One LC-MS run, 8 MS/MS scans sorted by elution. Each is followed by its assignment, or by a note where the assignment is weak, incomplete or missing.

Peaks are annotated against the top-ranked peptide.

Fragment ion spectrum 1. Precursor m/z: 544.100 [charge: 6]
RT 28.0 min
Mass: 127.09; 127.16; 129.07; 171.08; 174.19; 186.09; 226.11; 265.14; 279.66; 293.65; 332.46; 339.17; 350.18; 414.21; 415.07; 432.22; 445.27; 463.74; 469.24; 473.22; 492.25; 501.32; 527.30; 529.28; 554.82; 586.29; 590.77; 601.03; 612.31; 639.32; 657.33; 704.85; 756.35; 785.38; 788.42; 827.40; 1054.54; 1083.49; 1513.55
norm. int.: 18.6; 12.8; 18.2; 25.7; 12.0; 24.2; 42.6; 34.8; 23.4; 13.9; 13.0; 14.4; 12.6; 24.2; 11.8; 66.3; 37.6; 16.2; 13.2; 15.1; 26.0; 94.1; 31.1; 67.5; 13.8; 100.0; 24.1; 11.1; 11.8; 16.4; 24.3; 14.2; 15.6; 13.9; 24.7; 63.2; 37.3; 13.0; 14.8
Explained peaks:
* 432.22 = y4
* 529.28 = y5 +P
* 265.14 = y5++
* 657.33 = y7 +AG
* 785.38 = y8 +Q
* 473.22 = b5
* 586.29 = b6 +I
* 293.65 = b6++
* 350.18 = b7++ +P[+15.9949]
* 756.35 = b8 +G
* 827.40 = b9 +A
* 414.21 = b9++
* 463.74 = b10++ +V
* 492.25 = b11++ +G
* 1054.54 = b12 +A
* 704.85 = b16++
* 639.32 = y7-H2O
* 129.07 = int(GA)
* 171.08 = int(P[+15.9949]G)
* 186.09 = int(GQ)
* 339.17 = int(AGPP[+15.9949])
* 469.24 = int(P[+15.9949]GAVGA)
Peptide matches:
  DGSRGIP[+15.9949]GAVGAP[+15.9949]GP[+15.9949]AGGAGERGEAGPAGQAGPP[+15.9949]GSR (prob. 25%)
  DGSRGIP[+15.9949]GAVGAP[+15.9949]GPAGGAGERGEAGP[+15.9949]AGQAGPP[+15.9949]GSR (prob. 10%)
  something else (prob. 65%)
The site of the modification is ambiguous.
Observed mass: 3258.556 Da

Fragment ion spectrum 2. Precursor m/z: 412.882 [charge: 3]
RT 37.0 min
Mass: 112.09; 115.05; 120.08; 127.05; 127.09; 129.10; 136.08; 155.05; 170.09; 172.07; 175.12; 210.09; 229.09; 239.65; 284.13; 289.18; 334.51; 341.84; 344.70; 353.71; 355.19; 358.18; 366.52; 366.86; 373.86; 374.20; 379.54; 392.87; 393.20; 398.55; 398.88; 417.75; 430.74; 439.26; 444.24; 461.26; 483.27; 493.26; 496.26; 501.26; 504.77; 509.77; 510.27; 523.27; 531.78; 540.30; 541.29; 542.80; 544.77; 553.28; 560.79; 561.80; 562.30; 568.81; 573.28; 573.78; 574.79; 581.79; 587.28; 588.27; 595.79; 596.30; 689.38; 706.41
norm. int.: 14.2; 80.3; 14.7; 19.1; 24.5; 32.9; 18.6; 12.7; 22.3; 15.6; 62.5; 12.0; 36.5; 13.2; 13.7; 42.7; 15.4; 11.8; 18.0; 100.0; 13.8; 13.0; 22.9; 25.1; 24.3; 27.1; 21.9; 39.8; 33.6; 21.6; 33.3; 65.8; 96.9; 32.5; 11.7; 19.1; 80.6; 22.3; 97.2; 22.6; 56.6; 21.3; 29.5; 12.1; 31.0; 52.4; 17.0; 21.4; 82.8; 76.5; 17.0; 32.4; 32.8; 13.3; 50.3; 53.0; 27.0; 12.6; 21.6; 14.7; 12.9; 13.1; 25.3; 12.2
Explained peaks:
* 175.12 = y1 +R
* 239.65 = y3++ +FR
* 289.18 = y4++ +V
* 706.41 = y5 +E
* 353.71 = y5++
* 439.26 = y6++ +K[+43.0058]
* 504.77 = y7++ +M
* 561.80 = y8++ +N
* 115.05 = b2 +GG
* 229.09 = b3 +N
* 461.26 = y3-NH3
* 689.38 = y5-NH3
* 344.70 = y5-H2O++
* 430.74 = y6-NH3++
* 496.26 = y7-NH3++
* 553.28 = y8-NH3++
* 581.79 = y9-NH3++
* 172.07 = int(GN)
* 112.09 = Imm-R-NH3
* 120.08 = Imm-F
* 562.30 = y8++ iso1
Peptide matches:
  GGNMK[+43.0058]EVFRR (prob. 70%)
  [+43.0058]-GGNMKEVFRR (prob. 20%)
The site of the modification is ambiguous.
Observed mass: 1235.624 Da

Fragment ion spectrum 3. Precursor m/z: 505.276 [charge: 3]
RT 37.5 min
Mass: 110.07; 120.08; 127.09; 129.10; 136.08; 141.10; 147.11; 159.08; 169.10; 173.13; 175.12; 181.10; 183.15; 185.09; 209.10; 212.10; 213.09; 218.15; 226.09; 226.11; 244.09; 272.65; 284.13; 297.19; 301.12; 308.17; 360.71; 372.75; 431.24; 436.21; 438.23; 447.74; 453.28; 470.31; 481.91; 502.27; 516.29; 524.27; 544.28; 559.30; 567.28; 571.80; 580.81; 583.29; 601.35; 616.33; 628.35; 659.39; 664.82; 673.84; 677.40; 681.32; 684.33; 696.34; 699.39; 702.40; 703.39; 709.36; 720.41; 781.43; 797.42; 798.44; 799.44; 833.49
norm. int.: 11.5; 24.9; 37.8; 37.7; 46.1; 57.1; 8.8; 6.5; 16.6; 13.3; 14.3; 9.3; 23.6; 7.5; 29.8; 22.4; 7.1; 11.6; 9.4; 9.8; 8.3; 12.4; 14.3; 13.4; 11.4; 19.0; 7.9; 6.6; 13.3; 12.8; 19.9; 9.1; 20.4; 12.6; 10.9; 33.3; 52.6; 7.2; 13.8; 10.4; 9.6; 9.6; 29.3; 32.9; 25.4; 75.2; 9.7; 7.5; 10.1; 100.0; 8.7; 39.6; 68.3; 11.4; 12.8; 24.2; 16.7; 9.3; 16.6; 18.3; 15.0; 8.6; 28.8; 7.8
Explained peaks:
* 147.11 = y1 +K
* 218.15 = y2 +A
* 438.23 = y4 +GY
* 567.28 = y5 +E
* 681.32 = y6 +N
* 470.31 = b4
* 720.41 = b6 +YS
* 360.71 = b6++
* 833.49 = b7 +I
* 129.10 = y1-H2O
* 169.10 = b2-NH3
* 453.28 = b4-NH3
* 702.40 = b6-H2O
* 703.39 = b6-NH3
* 136.08 = Imm-Y
Peptide matches:
  KGK[+43.0058]IYSINEGYAK (prob. 45%)
  K[+43.0058]GKIYSINEGYAK (prob. 40%)
  something else (prob. 15%)
The site of the modification is ambiguous.
Observed mass: 1512.806 Da

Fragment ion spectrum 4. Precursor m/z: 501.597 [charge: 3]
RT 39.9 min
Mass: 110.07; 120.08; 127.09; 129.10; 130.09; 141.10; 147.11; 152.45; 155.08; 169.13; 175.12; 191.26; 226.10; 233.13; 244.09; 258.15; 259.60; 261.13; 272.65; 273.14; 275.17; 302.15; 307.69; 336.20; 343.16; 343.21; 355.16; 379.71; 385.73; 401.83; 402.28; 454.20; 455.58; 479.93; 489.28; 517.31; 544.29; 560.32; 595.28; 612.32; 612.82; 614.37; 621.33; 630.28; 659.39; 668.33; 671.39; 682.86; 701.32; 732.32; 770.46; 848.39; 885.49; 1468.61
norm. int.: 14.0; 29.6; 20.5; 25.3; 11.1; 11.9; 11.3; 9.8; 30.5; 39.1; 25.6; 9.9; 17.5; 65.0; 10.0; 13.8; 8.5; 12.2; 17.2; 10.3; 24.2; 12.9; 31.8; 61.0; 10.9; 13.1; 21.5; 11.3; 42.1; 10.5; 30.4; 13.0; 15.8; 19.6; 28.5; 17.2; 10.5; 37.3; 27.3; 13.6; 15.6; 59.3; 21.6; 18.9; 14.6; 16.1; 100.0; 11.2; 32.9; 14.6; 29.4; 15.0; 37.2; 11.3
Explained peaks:
* 175.12 = y1 +R
* 402.28 = y3 +KV
* 517.31 = y4 +D
* 614.37 = y5 +P
* 307.69 = y5++
* 671.39 = y6 +G
* 336.20 = y6++
* 770.46 = y7 +V
* 385.73 = y7++
* 885.49 = y8 +D
* 621.33 = y11++ +ENL
* 261.13 = b2 +M[+15.9949]I
* 732.32 = b6
* 612.82 = y11-NH3++
* 668.33 = b6-CH4SO
* 233.13 = a2
* 479.93 = precursor-CH4SO+++
* 127.09 = int(GP-CO)
* 155.08 = int(GP)
* 244.09 = int(EN)
* 343.16 = int(NLD)
Peptide matches:
  M[+15.9949]IENLDVGPDKVR picked at isotope +1 (prob. 99%)
Monoisotopic mass: 1500.7606 Da | Cleavages seen: 8 of 12 | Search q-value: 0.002 | Observed mass: 1501.769 Da (M+1 peak)

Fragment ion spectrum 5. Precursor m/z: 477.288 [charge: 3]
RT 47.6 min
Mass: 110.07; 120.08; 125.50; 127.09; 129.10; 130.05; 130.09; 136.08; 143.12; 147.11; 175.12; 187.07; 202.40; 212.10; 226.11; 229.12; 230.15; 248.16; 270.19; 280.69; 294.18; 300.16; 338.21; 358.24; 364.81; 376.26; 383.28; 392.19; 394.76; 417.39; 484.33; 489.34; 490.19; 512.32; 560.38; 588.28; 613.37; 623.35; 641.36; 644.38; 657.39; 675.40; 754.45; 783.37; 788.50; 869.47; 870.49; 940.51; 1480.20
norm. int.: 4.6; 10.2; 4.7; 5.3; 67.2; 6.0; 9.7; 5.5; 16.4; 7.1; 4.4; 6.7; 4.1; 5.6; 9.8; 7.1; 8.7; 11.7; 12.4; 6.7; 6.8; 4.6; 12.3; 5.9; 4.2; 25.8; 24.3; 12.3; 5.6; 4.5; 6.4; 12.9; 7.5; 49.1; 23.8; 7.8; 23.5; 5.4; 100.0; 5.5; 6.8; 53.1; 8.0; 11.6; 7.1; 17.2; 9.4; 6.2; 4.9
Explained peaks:
* 147.11 = y1 +K
* 248.16 = y2 +T
* 376.26 = y3 +K
* 489.34 = y4 +I
* 560.38 = y5 +A
* 280.69 = y5++
* 675.40 = y6 +D
* 338.21 = y6++
* 788.50 = y7 +L
* 394.76 = y7++
* 270.19 = b2 +RI
* 383.28 = b3 +L
* 512.32 = b4 +E
* 641.36 = b5 +E
* 754.45 = b6 +L
* 869.47 = b7 +D
* 940.51 = b8 +A
* 129.10 = y1-H2O
* 130.09 = y1-NH3
* 230.15 = y2-H2O
* 358.24 = y3-H2O
* 127.09 = b2-NH3++
* 623.35 = b5-H2O
* 484.33 = a4
* 613.37 = a5
* 187.07 = int(DA)
* 229.12 = int(LD)
* 300.16 = int(LDA)
Peptide matches:
  RILEELDAIKTK picked at isotope +1 (prob. 98%)
Monoisotopic mass: 1427.8348 Da | Cleavages seen: 10 of 11 | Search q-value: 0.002 | Observed mass: 1428.842 Da (M+1 peak)

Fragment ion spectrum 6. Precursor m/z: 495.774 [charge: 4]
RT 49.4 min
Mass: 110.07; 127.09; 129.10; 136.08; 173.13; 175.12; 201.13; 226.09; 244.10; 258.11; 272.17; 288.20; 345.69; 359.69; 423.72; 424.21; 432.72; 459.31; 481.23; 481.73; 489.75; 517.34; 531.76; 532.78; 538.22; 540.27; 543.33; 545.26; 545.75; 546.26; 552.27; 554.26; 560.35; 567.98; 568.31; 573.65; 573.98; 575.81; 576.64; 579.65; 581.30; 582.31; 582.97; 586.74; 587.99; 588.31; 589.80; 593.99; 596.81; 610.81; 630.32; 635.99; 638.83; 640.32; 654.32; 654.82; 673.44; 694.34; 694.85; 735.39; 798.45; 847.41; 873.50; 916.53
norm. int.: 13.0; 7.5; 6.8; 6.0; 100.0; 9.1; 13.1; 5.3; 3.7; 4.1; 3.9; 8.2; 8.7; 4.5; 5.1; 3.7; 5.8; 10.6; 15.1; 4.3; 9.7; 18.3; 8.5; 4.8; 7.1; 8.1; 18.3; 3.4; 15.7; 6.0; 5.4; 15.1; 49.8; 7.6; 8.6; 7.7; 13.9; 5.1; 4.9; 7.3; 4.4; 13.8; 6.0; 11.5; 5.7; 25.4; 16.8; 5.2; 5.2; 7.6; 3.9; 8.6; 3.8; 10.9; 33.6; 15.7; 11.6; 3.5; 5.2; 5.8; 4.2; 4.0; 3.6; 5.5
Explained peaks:
* 175.12 = y1 +R
* 288.20 = y2 +L
* 459.31 = y3 +K[+43.0058]
* 560.35 = y4 +T
* 673.44 = y5 +I
* 916.53 = y7 +NE
* 593.99 = y14+++
* 201.13 = b2 +SL
* 798.45 = b7
* 532.78 = b9++ +HE
* 589.80 = b10++ +N
* 654.32 = b11++ +E
* 543.33 = y4-NH3
* 272.17 = y4-NH3++
* 173.13 = a2
* 226.09 = int(EN-H2O)
* 244.10 = int(EN)
* 258.11 = int(QE)
* 110.07 = Imm-H
Peptide matches:
  SLQELRAHENEITK[+43.0058]LR (prob. 90%)
Monoisotopic mass: 1979.0548 Da | Cleavages seen: 9 of 15 | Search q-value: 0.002 | Observed mass: 1979.067 Da

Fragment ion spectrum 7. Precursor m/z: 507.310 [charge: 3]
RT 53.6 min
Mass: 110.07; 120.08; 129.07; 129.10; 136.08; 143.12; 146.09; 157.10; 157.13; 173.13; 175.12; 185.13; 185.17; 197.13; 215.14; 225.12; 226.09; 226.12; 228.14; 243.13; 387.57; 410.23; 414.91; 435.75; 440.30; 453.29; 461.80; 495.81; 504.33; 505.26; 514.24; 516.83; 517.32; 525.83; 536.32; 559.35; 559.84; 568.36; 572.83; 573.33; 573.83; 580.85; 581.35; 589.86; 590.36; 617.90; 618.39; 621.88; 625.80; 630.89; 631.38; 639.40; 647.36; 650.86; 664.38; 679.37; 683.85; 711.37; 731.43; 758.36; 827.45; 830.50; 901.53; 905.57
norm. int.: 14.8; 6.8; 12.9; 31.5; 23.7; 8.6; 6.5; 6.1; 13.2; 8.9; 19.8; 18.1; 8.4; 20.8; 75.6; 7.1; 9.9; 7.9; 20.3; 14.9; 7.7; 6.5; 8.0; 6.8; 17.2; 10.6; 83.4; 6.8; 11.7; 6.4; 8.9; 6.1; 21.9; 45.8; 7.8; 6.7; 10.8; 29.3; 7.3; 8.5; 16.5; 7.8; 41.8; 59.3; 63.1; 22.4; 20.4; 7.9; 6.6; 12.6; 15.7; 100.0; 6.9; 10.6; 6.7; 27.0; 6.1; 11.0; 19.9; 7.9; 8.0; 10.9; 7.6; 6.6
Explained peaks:
* 175.12 = y1 +R
* 461.80 = y7++
* 525.83 = y8++ +Q
* 589.86 = y9++ +Q
* 639.40 = y10++ +V
* 243.13 = b2 +EI
* 905.57 = y7-NH3
* 453.29 = y7-NH3++
* 517.32 = y8-NH3++
* 581.35 = y9-NH3++
* 630.89 = y10-NH3++
* 225.12 = b2-H2O
* 215.14 = a2
* 228.14 = int(VQ)
* 590.36 = y9++ iso1
* 631.38 = y10-NH3++ iso1
Peptide matches:
  EIVQQPK[+43.0058]IRLPR (prob. 35%)
  something else (prob. 65%)
Observed mass: 1518.908 Da

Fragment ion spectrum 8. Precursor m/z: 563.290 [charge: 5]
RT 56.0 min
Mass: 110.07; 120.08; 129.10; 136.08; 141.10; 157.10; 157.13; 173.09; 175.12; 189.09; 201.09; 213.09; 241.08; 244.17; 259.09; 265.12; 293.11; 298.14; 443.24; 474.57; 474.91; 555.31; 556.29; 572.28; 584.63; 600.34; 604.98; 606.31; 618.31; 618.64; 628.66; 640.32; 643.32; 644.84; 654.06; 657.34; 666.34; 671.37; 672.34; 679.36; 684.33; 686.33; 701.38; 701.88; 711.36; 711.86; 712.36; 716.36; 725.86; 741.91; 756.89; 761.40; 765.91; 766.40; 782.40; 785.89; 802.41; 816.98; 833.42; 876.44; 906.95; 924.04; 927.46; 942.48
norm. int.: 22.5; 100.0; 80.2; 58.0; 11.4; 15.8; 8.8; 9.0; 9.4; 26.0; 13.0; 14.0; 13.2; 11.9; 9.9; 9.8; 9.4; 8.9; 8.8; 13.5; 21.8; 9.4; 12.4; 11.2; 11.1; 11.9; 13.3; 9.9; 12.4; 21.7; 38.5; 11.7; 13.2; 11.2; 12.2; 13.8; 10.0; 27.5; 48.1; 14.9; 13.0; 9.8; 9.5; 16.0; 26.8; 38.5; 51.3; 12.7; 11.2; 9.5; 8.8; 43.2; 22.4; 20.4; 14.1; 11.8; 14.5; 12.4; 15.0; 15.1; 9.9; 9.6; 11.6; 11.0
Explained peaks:
* 175.12 = y1 +R
* 443.24 = y4 +GNP
* 572.28 = y5 +E
* 643.32 = y6 +A
* 725.86 = y12++
* 782.40 = y13++ +L
* 876.44 = y15++ +ST
* 584.63 = y15+++
* 618.31 = y16+++ +T
* 684.33 = y18+++ +PT
* 761.40 = b6
* 942.48 = b8-NH3
* 110.07 = Imm-H
* 136.08 = Imm-Y
* 618.64 = y16+++ iso1
Peptide matches:
  NLRVYDPTTSTLNVRWDHAEGNPR picked at isotope +1 (prob. 90%)
Monoisotopic mass: 2810.3848 Da | Cleavages seen: 9 of 23 | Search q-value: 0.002 | Observed mass: 2811.414 Da (M+1 peak)

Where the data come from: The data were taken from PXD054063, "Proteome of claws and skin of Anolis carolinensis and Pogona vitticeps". Species listed for the study: Anolis carolinensis and Pogona vitticeps. The study tests whether genes linked to claws (hair keratin homologs and epidermal differentiation complex genes EDYM1 and EDCCs) are expressed as proteins in lizard claws. Claws or claw-bearing toes and skin of the green anole and bearded dragon were compared by shotgun proteomics. Sample details: material: back skin. Enzymatic digestion was performed using trypsin. The mass spectrometer used was Orbitrap Exploris 480, with HCD as the fragmentation method.